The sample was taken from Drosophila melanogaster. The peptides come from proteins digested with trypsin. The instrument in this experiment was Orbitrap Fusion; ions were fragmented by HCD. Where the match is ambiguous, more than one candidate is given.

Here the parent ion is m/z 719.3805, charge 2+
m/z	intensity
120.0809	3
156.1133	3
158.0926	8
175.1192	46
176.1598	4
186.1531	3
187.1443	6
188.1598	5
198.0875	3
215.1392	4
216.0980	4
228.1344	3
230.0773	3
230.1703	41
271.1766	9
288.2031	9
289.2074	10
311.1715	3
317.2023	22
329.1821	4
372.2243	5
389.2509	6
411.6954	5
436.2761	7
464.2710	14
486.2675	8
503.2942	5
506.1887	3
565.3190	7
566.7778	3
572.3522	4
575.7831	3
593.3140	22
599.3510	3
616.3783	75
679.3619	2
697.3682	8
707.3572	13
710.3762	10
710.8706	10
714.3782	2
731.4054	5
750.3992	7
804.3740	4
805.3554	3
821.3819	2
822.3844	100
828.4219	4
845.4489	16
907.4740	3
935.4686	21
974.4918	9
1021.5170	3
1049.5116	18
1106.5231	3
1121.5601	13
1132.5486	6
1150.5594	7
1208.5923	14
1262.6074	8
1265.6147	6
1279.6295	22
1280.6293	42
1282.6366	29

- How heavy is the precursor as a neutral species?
  With 1.00728 as the proton mass, (m/z − 1.00728) × 2 = 1436.746 Da.

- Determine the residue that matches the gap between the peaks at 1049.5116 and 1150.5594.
  A difference of 101.0478 is observed; it matches threonine (T), residue mass 101.0477.

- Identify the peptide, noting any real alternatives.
  * [TMT6plex]-SFENDLNTLR: very strong, 99%

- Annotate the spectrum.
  [(120.0809, "immonium F"), (158.0926, "y_1-NH3"), (175.1192, "y_1"), (187.1443, "internal-TL-CO"), (198.0875, "internal-NT-H2O"), (215.1392, "internal-TL"), (216.0980, "internal-NT"), (228.1344, "internal-LN"), (230.0773, "internal-ND"), (230.1703, "cleaved tag"), (271.1766, "y_2-NH3"), (288.2031, "y_2"), (289.2074, "a_1"), (311.1715, "internal-LNT-H2O"), (317.2023, "b_1"), (329.1821, "internal-LNT"), (372.2243, "y_3-NH3"), (389.2509, "y_3"), (436.2761, "a_2"), (464.2710, "b_2"), (486.2675, "y_4-NH3"), (503.2942, "y_4"), (506.1887, "internal-FEND"), (565.3190, "a_3"), (593.3140, "b_3"), (599.3510, "y_5-NH3"), (616.3783, "y_5"), (679.3619, "a_4"), (707.3572, "b_4"), (710.3762, "prec-H2O^2"), (710.8706, "prec-NH3^2"), (714.3782, "y_6-NH3"), (731.4054, "y_6"), (804.3740, "b_5-H2O"), (805.3554, "b_5-NH3"), (822.3844, "b_5"), (828.4219, "y_7-NH3"), (845.4489, "y_7"), (907.4740, "a_6"), (935.4686, "b_6"), (974.4918, "y_8"), (1021.5170, "a_7"), (1049.5116, "b_7"), (1121.5601, "y_9"), (1132.5486, "b_8-H2O"), (1150.5594, "b_8")]

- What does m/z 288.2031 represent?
  m/z 288.2031 represents y_2, namely the last 2 residues (LR), charge 1+.

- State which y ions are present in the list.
  y1, y2, y3, y4, y5, y6, y7, y8 and y9.

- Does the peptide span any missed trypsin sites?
  No site was missed.